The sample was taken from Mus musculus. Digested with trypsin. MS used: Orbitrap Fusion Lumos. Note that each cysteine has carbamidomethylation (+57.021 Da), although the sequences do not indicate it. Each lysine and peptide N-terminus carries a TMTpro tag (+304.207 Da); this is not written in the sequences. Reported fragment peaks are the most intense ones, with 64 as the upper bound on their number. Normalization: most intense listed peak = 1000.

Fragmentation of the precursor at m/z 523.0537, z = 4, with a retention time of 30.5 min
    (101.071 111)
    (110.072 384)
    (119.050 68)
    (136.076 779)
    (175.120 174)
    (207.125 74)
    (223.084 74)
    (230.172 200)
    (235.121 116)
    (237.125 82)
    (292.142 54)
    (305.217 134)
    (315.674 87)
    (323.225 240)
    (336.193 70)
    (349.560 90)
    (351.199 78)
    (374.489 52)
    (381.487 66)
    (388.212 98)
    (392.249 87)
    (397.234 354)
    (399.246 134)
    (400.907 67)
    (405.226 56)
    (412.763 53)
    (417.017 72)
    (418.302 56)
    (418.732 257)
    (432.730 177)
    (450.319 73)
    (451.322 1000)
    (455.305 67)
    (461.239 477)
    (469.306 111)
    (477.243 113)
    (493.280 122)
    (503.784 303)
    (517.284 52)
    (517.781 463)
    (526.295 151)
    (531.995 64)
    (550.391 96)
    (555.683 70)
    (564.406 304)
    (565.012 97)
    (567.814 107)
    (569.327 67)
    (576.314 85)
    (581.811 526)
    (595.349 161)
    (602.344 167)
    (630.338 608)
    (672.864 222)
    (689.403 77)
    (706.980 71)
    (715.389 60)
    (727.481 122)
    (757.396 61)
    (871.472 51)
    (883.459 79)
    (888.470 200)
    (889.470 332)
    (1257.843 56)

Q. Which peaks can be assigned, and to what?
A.
451.322	y1+
564.406	y2+
727.481	y3+
493.280	b2+
630.338	b3+
315.674	b3++
432.730	b5++
461.239	b6++
517.781	b7++
581.811	b8++
388.212	b8+++
672.864	b10-H2O++
602.344	a3+
207.125	int(HP-CO)
235.121	int(HP)
292.142	int(GHP)
405.226	int(PHGL)
101.071	immonium Q
110.072	immonium H
136.076	immonium Y
305.217	intact tag

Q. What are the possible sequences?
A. {"MGHPHGLQVTYLK": "99%"}

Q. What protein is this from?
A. ArfGAP with dual PH domains 1 (Adap1, E9PY16), residues 189 to 201.

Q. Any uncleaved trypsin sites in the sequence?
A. The peptide contains none.